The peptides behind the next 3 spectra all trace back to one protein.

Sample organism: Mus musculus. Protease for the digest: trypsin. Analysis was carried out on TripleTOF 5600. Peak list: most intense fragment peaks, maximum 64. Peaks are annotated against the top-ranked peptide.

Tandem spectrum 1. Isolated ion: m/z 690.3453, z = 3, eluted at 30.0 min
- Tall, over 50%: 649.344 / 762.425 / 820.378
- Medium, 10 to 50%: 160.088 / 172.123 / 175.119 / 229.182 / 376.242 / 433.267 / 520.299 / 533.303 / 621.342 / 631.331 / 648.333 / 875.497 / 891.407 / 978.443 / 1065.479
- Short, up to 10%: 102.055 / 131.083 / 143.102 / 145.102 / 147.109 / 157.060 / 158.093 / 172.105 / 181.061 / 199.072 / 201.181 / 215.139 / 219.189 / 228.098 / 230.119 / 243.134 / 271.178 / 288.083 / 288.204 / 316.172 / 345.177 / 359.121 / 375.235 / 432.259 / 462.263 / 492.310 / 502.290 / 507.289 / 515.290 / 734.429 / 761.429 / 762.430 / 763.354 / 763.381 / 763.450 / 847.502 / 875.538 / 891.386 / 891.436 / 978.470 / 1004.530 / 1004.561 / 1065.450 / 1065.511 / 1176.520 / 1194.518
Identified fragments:
- imm E, 102.06
- y(1)-17, 158.09
- y(1), 175.12
- int EL-28, 215.14
- int EL, 243.13
- y(2)-17, 271.18
- int GDD, 288.08
- y(2), 288.20
- int AGDD, 359.12
- y(3), 375.24
- b(1), 376.24
- b(2), 433.27
- y(4), 462.26
- a(3), 492.31
- b(3)-18, 502.29
- y(5)-18, 515.29
- b(3), 520.30
- y(5), 533.30
- b(4)-18, 631.33
- y(6), 648.33
- b(4), 649.34
- a(5), 734.43
- b(5), 762.43
- y(7), 763.35
- y(8), 820.38
- b(6), 875.50
- y(9), 891.41
- y(10), 978.44
- b(7), 1004.56
- y(11), 1065.48
- y(12)-18, 1176.52
- y(12), 1194.52
First choice: [+304.2054]-AGSELLESSAGDDASSLR
How sure: near certain

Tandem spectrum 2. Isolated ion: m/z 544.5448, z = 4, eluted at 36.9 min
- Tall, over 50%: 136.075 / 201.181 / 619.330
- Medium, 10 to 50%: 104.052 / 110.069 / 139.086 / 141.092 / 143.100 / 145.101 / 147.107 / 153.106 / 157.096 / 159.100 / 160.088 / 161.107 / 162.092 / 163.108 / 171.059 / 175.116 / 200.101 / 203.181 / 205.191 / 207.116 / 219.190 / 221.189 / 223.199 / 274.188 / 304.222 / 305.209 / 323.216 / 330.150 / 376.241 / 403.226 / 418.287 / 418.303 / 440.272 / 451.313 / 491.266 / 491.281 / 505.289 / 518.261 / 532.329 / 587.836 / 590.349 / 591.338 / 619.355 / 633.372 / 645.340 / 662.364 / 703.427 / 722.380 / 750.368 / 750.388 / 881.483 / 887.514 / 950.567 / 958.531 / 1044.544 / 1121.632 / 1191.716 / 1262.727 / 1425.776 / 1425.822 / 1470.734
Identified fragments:
- imm M, 104.05
- imm Y, 136.08
- y(1), 175.12
- y(2), 274.19
- y(3), 403.23
- b(2), 505.29
- y(4), 518.26
- y(6)(2+), 532.33
- y(7)-17(2+), 587.84
- a(3), 591.34
- b(3), 619.33
- a(4), 722.38
- b(4), 750.37
- y(5), 950.57
- y(7), 1191.72
- y(8), 1262.73
- y(9), 1425.82
First choice: [+304.2054]-AENMYAQIK[+304.2054]DEVR
How sure: near certain

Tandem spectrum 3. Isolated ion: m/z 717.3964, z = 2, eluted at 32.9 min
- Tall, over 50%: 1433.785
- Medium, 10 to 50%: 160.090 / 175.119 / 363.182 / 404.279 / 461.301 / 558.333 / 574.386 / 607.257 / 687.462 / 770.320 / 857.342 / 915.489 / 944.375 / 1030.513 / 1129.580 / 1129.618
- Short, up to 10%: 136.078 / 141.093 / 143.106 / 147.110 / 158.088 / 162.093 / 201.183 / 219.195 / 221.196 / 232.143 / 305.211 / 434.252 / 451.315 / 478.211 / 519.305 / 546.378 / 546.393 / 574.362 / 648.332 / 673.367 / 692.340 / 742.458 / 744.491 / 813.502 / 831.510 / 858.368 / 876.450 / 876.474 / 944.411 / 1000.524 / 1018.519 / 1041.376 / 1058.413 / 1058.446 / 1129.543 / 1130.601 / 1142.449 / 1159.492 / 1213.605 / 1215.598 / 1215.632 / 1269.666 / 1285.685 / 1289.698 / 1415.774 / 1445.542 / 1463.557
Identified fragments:
- y(1), 175.12
- intact tag, 305.21
- b(1), 404.28
- b(2), 519.31
- y(5), 558.33
- y(6), 673.37
- b(5), 876.45
- y(8), 915.49
- b(7)-18, 1000.52
- b(7), 1018.52
- y(9), 1030.51
- precursor, 1433.79
First choice: [+304.2054]-VDEIDAAIQR
How sure: near certain

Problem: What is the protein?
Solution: Microtubule-actin cross-linking factor 1, isoforms 6/7 (Macf1, Q69ZZ9).